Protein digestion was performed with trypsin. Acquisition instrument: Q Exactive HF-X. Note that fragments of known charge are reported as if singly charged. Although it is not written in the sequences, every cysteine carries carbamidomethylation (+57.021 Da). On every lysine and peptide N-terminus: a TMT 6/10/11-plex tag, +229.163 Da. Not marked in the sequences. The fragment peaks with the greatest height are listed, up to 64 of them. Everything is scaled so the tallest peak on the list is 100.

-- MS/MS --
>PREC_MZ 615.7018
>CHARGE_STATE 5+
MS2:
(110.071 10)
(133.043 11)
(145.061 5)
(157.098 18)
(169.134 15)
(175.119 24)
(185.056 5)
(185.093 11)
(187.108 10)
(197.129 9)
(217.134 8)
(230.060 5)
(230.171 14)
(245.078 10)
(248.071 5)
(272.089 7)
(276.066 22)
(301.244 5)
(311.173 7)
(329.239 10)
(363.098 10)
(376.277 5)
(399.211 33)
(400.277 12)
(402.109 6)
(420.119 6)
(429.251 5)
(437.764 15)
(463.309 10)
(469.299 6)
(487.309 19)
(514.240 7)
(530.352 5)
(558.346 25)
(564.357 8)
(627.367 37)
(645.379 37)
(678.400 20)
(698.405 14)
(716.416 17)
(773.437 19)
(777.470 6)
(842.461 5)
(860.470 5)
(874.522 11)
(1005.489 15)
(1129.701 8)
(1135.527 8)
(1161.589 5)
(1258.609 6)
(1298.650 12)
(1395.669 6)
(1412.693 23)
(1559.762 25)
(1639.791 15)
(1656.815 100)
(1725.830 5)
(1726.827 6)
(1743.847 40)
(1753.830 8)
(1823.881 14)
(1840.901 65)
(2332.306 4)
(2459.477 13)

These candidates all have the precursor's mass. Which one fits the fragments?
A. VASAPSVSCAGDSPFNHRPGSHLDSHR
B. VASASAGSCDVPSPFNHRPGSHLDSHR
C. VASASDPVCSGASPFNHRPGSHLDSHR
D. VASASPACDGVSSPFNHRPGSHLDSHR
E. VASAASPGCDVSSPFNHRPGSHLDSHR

VASASAGSCDVPSPFNHRPGSHLDSHR, option B.

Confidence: 99%
Assigned peaks: 110.071: Imm-H, 133.043: Imm-C(cam), 145.061: GS internal, 157.098: PS-CO internal, 169.134: VP-CO internal, 175.119: y1, 185.093: PS internal, 197.129: VP internal, 230.060: SC-H2O internal, 230.171: intact tag, 248.071: SC internal, 276.066: CD internal, 301.244: a1, 329.239: b1, 363.098: SCD internal, 399.211: y3, 400.277: b2, 420.119: GSCD internal, 469.299: b3-H2O, 487.309: b3, 514.240: y4, 530.352: a4, 558.346: b4, 627.367: b5-H2O, 645.379: b5, 698.405: b6-H2O, 716.416: b6, 773.437: b7, 842.461: b8-H2O, 860.470: b8, 1005.489: y9, 1135.527: b10, 1161.589: y10, 1298.650: y11, 1395.669: y12-NH3, 1412.693: y12, 1559.762: y13, 1639.791: y14-NH3, 1656.815: y14, 1725.830: y15-H2O, 1726.827: y15-NH3, 1743.847: y15, 1823.881: y16-NH3, 1840.901: y16